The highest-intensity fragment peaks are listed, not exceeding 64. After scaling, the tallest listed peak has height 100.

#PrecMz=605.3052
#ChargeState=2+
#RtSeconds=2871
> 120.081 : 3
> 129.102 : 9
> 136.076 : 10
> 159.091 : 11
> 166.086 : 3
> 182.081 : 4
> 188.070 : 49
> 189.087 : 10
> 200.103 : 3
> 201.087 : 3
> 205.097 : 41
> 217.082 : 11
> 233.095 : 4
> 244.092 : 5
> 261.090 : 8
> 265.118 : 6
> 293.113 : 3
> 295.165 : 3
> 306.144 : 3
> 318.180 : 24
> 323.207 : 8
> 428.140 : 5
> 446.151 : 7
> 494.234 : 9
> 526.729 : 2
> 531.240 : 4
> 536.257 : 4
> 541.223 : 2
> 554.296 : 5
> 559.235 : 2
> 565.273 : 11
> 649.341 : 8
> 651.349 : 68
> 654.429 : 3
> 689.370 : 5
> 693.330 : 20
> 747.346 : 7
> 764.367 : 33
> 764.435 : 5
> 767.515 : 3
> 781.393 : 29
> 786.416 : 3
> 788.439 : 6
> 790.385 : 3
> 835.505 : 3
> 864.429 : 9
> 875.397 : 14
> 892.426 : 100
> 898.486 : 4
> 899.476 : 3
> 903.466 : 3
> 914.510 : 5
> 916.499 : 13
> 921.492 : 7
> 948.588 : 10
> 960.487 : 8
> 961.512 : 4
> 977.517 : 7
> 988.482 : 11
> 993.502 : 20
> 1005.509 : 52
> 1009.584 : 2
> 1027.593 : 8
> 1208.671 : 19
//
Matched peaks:
y1 205.097
y2 318.180
b2 244.092
b4 494.234
b5 565.273
b6 693.330
b7 764.367
b8 892.426
b9 1005.509
b7-NH3 747.346
b8-NH3 875.397
b9-NH3 988.482
a8 864.429
a9 977.517
internal AQ 200.103
imm W 159.091
Peptide: NEIHAQAQLW
P(correct): 0.99
Alternative assignments: none close
PTMs: none | Explained intensity: 46% | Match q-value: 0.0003 | Order not fixed by the main ion series: N1-E2, I3-H4

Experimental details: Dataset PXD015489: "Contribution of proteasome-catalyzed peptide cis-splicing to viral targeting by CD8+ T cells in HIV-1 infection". The sample originates from Homo sapiens. The study asks whether proteasome-catalyzed peptide cis-splicing generates HLA class I-bound HIV-1 epitopes on infected cells. HLA-I peptides were immunoprecipitated from HIV-1-infected and uninfected human cell lines (C8166 T cells and CD4.221 single HLA allele transfectants) and sequenced de novo by LC-MS/MS to find spliced viral peptides. Sample conditions: strain: C8166; material: T cell line cells; treatment: uninfected; extract: HLA class I-bound peptides (W6/32 immunoprecipitation). Note that the peptides were measured with no protease digestion. Instrument for these spectra: Orbitrap Fusion Lumos.